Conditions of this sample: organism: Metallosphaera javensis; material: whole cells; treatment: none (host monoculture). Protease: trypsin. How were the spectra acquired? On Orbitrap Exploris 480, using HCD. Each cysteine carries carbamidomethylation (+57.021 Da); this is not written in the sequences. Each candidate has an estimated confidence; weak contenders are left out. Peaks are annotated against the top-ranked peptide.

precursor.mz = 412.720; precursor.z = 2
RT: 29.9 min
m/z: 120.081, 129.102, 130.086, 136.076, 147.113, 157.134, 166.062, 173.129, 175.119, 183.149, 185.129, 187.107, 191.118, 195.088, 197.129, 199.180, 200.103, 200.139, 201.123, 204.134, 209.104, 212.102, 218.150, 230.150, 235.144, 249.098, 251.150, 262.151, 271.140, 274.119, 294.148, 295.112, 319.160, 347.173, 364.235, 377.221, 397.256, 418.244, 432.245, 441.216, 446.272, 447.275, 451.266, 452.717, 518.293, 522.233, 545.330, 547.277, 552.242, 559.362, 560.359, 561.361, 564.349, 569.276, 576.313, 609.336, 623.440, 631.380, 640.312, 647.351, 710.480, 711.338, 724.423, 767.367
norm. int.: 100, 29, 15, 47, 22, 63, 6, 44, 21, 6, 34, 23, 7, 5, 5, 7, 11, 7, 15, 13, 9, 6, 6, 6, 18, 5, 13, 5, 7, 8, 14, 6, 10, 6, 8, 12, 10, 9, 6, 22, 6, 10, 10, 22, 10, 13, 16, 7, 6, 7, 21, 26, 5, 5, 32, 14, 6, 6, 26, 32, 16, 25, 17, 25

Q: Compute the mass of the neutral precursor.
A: Taking the proton mass 1.00728 off the m/z and then multiplying by 2 gives 823.425 Da.

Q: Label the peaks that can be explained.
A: {"147.113": "y1+", "294.148": "y2+", "441.216": "y3+", "569.276": "y4+", "640.312": "y5+", "185.129": "b2+", "129.102": "y1-H2O+", "130.086": "y1-NH3+", "230.150": "y2-CH4SO+", "377.221": "y3-CH4SO+", "576.313": "y5-CH4SO+", "647.351": "y6-CH4SO+", "157.134": "a2+", "271.140": "internal AAQ", "347.173": "internal AQF", "120.081": "imm(F)"}

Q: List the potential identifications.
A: LAAQFM(+15.99)K
ID confidence: 99%